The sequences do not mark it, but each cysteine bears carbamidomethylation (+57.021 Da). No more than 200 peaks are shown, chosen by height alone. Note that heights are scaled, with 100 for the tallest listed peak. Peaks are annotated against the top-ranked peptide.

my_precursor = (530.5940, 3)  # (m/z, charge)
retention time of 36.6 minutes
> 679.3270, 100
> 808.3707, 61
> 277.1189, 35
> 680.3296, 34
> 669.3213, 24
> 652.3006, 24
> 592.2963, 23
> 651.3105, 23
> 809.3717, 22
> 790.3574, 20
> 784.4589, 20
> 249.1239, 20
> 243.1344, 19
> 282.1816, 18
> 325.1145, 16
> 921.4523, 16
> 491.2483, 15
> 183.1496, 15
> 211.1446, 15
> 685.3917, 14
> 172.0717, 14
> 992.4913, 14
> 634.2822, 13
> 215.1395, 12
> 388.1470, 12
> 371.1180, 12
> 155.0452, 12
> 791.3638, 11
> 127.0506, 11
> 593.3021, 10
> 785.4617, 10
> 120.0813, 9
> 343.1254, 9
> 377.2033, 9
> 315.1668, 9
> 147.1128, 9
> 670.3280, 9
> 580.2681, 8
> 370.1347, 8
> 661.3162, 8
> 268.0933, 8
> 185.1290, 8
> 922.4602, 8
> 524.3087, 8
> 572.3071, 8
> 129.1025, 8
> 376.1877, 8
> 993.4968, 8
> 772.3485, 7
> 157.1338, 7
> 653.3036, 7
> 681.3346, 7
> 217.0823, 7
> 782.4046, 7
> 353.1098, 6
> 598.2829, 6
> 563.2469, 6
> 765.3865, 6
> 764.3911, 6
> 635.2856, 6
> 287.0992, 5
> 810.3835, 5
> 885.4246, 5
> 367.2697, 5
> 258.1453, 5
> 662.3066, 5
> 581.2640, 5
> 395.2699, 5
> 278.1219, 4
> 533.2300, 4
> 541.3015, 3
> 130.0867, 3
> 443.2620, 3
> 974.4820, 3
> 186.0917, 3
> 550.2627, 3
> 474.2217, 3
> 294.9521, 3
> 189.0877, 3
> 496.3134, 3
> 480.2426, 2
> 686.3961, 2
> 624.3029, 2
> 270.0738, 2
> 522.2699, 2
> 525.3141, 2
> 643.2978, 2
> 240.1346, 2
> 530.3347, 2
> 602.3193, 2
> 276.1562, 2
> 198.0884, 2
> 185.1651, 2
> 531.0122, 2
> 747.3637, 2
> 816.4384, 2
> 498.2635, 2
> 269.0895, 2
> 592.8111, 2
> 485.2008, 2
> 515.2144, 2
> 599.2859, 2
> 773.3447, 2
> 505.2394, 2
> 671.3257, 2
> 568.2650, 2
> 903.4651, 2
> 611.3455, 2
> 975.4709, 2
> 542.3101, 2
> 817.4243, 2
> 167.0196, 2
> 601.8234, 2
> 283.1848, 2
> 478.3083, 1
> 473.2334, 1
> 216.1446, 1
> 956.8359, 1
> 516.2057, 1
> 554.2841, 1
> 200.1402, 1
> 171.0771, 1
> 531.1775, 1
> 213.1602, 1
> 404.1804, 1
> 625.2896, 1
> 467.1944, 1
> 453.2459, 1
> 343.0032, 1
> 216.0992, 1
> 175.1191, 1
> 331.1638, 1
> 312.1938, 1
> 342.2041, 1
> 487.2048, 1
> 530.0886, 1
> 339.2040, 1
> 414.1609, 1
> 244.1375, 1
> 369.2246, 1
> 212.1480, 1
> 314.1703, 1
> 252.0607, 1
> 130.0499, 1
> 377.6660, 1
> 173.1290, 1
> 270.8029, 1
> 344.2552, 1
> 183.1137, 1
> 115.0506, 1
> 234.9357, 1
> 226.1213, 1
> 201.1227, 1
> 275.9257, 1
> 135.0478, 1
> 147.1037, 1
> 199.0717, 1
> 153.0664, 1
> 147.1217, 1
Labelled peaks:
  679.3270 y(6)
  808.3707 y(7)
  680.3296 y(6) iso1
  669.3213 b(7)
  652.3006 b(7)-NH3
  592.2963 y(5)
  651.3105 b(7)-H2O
  809.3717 y(7) iso1
  790.3574 y(7)-H2O
  243.1344 LE internal
  282.1816 PLA internal
  921.4523 y(8)
  491.2483 y(4)
  183.1496 PL-CO internal
  211.1446 PL internal
  172.0717 b(2)
  992.4913 y(9)
  215.1395 LE-CO internal
  388.1470 b(4)
  371.1180 b(4)-NH3
  155.0452 b(2)-NH3
  791.3638 y(7)-H2O iso1
  593.3021 y(5) iso1
  377.2033 y(3)
  147.1128 y(1)
  670.3280 b(7) iso1
  580.2681 b(6)-H2O
  370.1347 b(4)-H2O
  661.3162 y(6)-H2O
  185.1290 LA internal
  922.4602 y(8) iso1
  524.3087 PLALE internal
  129.1025 y(1)-H2O
  993.4968 y(9) iso1
  157.1338 LA-CO internal
  653.3036 b(7)-NH3 iso1
  681.3346 y(6) iso2
  217.0823 DT internal
  782.4046 b(8)
  598.2829 b(6)
  765.3865 b(8)-NH3
  764.3911 b(8)-H2O
  287.0992 b(3)
  258.1453 y(2)-H2O
  662.3066 y(6)-NH3
  581.2640 b(6)-NH3
  130.0867 y(1)-NH3
  974.4820 y(9)-H2O
  474.2217 y(4)-NH3
  189.0877 ST internal
  270.0738 b(3)-NH3
  525.3141 PLALE internal iso1
  602.3193 y(11)(2+) iso1
  276.1562 y(2)
  198.0884 TN-H2O internal
  269.0895 b(3)-H2O
  592.8111 y(11)-H2O(2+)
  485.2008 b(5)
  599.2859 b(6) iso1
  671.3257 b(7) iso2
  611.3455 PLALES internal
  975.4709 y(9)-NH3
  601.8234 y(11)(2+)
  283.1848 PLA internal iso1
  473.2334 y(4)-H2O
  216.1446 LE-CO internal iso1
  171.0771 ST-H2O internal
  404.1804 STNT internal
  467.1944 b(5)-H2O
  216.0992 TN internal
  331.1638 y(6)-H2O(2+)
  312.1938 TPL internal
  244.1375 LE internal iso1
  212.1480 PL internal iso1
  314.1703 ALE internal
  199.0717 DT-H2O internal
Best candidate: GNDTPLALESTNTEK - 0.99
Modifications: none | Calculated mass: 1588.7580 Da | Mass error: +1.3 ppm | Protein: E3 ubiquitin-protein ligase HUWE1 (HUWE1, Q7Z6Z7) | Position in protein: 1719-1733 | Precursor neutral mass: 1588.760 Da | Order taken from the database: G1-N2

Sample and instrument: Derived from Homo sapiens. The proteins were cleaved with trypsin. Spectra were acquired by HCD fragmentation.